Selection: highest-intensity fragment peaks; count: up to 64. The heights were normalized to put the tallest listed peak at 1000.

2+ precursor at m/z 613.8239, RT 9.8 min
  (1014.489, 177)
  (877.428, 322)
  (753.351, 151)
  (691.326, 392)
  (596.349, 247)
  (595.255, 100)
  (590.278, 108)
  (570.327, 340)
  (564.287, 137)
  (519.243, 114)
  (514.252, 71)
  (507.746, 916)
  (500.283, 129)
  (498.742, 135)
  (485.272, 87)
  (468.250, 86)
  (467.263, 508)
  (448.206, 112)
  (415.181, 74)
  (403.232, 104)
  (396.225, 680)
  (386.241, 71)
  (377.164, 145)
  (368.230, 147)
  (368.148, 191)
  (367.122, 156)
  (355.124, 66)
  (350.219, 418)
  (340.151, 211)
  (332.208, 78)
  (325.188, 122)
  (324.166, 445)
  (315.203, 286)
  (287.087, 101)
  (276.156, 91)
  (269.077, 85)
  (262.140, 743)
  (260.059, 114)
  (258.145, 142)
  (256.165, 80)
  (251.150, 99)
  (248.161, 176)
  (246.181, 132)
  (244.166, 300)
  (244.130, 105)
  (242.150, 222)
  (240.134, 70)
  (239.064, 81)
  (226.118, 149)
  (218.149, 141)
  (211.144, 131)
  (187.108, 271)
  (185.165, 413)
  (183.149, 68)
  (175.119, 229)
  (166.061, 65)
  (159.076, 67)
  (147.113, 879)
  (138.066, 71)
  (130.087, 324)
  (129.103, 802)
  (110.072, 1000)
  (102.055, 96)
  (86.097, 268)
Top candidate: VIHK(+58.01)TAAADDK
Probability correct: 0.75
Ions assigned: imm(H) at 110.072, y9++ at 507.746, y1 at 147.113, y1-H2O at 129.103, y2 at 262.140, internal HK(+58.01) at 324.166, b3 at 350.219, a2 at 185.165, y7 at 691.326, y1-NH3 at 130.087, y8 at 877.428, imm(L/I) at 86.097, y9 at 1014.489, y3 at 377.164, y10++ at 564.287, y9-H2O++ at 498.742, y5 at 519.243, y4 at 448.206, y6 at 590.278, y2-H2O at 244.130, internal IH at 251.150, b3-H2O at 332.208

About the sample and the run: Species in the dataset: Caenorhabditis elegans and Homo sapiens. Digestion protease: trypsin. The measurements used Q Exactive HF as the mass spectrometer and HCD for fragmentation.